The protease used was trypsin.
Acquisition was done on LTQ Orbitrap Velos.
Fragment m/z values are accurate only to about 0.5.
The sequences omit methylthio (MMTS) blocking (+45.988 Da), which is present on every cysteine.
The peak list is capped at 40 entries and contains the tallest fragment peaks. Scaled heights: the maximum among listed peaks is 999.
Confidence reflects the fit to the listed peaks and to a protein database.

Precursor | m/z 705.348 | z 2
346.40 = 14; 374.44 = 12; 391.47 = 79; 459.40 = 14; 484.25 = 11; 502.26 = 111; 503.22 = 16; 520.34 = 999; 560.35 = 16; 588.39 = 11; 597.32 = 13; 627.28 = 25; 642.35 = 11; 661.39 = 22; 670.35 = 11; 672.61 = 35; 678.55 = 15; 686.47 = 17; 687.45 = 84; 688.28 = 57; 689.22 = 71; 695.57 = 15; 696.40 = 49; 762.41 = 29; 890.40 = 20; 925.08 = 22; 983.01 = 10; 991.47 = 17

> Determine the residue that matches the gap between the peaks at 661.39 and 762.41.
The residue matching the gap of 101.02 is threonine (T), residue mass 101.05.

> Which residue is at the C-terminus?
Arginine (R)

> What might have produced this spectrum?
  SETTTQTTTLGNR, probability 99%

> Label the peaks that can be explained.
661.39 y6; 762.41 y7; 890.40 y8; 520.34 b5; 502.26 b5-18; 696.40 p-18^2+; 503.22 b5-18 iso1

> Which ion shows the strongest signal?
That peak, m/z 520.34, is b5: the first 5 residues (SETTT), charge 1+.

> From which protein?
Smoothelin domain-containing protein (BEMITA_LOCUS13035, A0A9P0CE04), residues 86 to 98.

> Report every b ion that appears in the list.
b5.

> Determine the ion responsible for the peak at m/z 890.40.
At m/z 890.40 the ion is y8, which denotes the last 8 residues (QTTTLGNR), charge 1+.